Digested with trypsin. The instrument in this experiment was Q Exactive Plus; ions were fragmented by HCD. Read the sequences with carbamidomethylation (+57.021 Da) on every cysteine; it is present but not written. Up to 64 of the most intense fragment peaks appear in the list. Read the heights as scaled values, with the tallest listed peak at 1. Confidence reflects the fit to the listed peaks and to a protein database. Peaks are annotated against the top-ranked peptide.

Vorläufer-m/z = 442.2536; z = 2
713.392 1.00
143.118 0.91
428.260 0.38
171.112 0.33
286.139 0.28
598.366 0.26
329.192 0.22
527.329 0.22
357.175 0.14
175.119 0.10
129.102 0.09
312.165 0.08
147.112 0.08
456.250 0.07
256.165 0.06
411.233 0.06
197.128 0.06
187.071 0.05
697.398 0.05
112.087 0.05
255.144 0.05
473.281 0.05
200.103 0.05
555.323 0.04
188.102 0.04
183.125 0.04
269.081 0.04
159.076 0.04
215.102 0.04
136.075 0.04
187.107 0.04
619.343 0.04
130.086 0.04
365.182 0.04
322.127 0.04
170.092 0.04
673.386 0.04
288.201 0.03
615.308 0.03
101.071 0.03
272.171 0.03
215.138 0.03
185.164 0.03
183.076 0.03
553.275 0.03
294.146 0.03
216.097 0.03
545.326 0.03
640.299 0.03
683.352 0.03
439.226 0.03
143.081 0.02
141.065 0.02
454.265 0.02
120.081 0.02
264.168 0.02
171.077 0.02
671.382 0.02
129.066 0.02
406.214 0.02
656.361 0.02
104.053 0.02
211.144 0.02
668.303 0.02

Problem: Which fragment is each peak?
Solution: immonium R-17 at 112.09; a2 at 143.12; internal-DA-28 at 159.08; b2 at 171.11; y1 at 175.12; internal-DA at 187.07; internal-VD-28 at 187.11; internal-VD at 215.10; y2-17 at 255.14; internal-VVG at 256.17; y5^2+ at 264.17; y2 at 272.17; b3 at 286.14; y3-17 at 312.17; y3 at 329.19; b4 at 357.18; y4-17 at 411.23; y4 at 428.26; y5 at 527.33; y6 at 598.37; y7 at 713.39

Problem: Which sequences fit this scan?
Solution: AVDAVVGPR
Confidence in the match: almost certain, 99%

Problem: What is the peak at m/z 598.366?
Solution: What appears at m/z 598.366 is y6, namely the last 6 residues (AVVGPR), charge 1+.